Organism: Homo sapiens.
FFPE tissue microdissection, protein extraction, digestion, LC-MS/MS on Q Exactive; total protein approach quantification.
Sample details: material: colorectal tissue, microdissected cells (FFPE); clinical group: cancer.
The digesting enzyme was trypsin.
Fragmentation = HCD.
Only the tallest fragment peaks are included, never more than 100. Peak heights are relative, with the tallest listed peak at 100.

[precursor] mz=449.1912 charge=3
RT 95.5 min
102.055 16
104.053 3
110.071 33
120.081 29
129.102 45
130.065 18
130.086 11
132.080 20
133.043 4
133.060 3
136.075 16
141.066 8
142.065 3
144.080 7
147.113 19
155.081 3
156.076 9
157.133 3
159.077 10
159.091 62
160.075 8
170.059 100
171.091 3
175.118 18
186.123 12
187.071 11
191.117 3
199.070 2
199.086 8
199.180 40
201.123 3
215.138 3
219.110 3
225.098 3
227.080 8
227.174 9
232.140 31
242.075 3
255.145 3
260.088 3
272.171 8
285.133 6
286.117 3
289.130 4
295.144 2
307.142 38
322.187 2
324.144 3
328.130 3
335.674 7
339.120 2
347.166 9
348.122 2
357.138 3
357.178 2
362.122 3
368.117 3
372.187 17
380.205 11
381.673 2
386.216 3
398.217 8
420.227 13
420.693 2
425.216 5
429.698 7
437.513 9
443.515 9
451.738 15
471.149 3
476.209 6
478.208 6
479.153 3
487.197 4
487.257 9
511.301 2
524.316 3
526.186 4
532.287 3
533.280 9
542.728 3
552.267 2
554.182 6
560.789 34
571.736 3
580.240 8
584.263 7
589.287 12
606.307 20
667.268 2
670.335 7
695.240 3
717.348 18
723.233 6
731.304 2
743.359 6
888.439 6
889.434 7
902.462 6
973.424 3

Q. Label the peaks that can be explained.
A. y1 (147.113), y2 (307.142), y3 (420.227), y4 (606.307), y5 (743.359), y5 2+ (372.187), y6 2+ (429.698), y7 (973.424), y9 2+ (580.240), y1-H2O (129.102), y1-NH3 (130.086), y2-H2O (289.130), y4-NH3 (589.287), y4-NH3 2+ (295.144), y7-H2O 2+ (478.208), y8-H2O 2+ (542.728), y9-NH3 2+ (571.736), b6-NH3 (723.233), b6-NH3 2+ (362.122), precursor-NH3 3+ (443.515), DN[Deamidated]H internal (368.117), E immonium (102.055), H immonium (110.071), C(cam) immonium (133.043), W immonium (159.091)

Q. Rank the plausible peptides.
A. WGEDN[Deamidated]HWIC[Carbamidomethyl]K, very strong, 99%
Probably co-isolated: LIFAGKQLEDGR [z=3] - y1 (175.118), b2 (227.174), y2 (232.140), y3 (347.166), y4 (476.209), y6 (717.348), y8 (902.462)